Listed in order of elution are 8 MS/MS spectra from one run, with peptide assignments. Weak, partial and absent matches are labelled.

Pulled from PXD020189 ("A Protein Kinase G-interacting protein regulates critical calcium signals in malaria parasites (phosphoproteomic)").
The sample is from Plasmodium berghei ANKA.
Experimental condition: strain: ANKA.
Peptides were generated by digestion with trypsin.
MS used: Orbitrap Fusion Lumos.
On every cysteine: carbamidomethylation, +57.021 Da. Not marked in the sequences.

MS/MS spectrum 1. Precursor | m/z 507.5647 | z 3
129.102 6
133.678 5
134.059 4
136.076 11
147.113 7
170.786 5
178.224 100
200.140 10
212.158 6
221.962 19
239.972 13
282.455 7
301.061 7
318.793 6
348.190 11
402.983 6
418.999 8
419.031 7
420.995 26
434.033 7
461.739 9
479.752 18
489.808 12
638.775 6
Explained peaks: no assignments
Suggested sequence: none found

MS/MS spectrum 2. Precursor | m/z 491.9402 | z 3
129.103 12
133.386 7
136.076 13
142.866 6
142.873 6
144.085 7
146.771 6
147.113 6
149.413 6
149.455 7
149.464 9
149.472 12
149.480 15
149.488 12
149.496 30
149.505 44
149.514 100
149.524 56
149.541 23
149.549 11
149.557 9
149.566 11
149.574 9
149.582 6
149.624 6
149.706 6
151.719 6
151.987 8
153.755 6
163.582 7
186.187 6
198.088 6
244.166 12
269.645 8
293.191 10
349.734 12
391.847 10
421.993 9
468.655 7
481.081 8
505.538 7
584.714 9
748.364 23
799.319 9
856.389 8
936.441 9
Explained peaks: y1 +K at 147.113, y2 +P at 244.166, y6 at 748.364, b2++ +KK at 129.103
Suggested sequence: KKENIINNEFPK
Match confidence: 0.65

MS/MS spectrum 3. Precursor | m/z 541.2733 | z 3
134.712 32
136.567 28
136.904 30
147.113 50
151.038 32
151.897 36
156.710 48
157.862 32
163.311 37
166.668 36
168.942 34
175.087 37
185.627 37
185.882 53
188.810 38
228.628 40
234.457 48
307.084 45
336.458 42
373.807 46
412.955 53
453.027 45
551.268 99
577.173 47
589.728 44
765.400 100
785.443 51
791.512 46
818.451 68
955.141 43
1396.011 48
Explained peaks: no assignments
Suggested sequence: unassigned

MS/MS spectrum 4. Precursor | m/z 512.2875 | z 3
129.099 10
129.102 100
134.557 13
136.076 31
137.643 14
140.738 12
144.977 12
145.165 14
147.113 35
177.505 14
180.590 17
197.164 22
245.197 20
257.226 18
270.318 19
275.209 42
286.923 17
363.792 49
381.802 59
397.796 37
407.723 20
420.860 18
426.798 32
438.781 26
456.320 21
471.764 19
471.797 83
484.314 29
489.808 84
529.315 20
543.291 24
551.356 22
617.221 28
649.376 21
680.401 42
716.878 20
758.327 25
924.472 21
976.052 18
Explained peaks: y1 +K at 147.113, y2 +K at 275.209, y4 +YI at 551.356, y5 +E at 680.401, b4 at 484.314, y1-H2O at 129.102, a4 at 456.320, imm(Y) at 136.076
Suggested sequence: KLEIQNEEYIKK
Match confidence: 0.90

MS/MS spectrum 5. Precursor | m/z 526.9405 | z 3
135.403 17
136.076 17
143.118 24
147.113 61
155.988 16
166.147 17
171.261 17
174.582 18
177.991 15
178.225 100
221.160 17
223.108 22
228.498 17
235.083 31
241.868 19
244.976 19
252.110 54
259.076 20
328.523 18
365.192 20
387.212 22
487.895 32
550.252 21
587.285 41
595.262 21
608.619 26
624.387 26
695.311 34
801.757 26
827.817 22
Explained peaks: y1 +K at 147.113, y5 at 624.387, b2 +NH at 252.110, b3 +L at 365.192, b6 +TND at 695.311, b2-NH3 at 235.083, b10-NH3++ at 595.262
Suggested sequence: NHLTNDM[Oxidation]IHNILK
Match confidence: 0.85

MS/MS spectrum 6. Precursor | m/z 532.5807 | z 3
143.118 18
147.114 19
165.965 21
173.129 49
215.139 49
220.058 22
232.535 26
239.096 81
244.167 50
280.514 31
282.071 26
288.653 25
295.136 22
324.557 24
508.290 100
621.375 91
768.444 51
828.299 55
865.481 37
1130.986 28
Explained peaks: no assignments
Suggested sequence: not identified

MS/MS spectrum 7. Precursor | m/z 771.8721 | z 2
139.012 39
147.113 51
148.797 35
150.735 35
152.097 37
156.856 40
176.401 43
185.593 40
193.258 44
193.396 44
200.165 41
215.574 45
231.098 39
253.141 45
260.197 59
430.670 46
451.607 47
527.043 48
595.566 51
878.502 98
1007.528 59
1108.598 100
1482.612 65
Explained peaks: y1 +K at 147.113, y2 +L at 260.197, y7 at 878.502, y9 +TE at 1108.598
Suggested sequence: ASEM[Oxidation]TEEYLNVLK
Match confidence: 0.90

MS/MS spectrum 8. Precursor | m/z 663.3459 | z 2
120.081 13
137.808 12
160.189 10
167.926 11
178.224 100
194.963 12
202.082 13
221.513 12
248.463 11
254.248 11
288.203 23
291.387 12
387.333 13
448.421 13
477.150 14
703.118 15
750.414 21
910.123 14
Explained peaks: y2 +LR at 288.203, y6 at 750.414, imm(F) at 120.081
Suggested sequence: FNSNIIYADLR
Match confidence: 0.60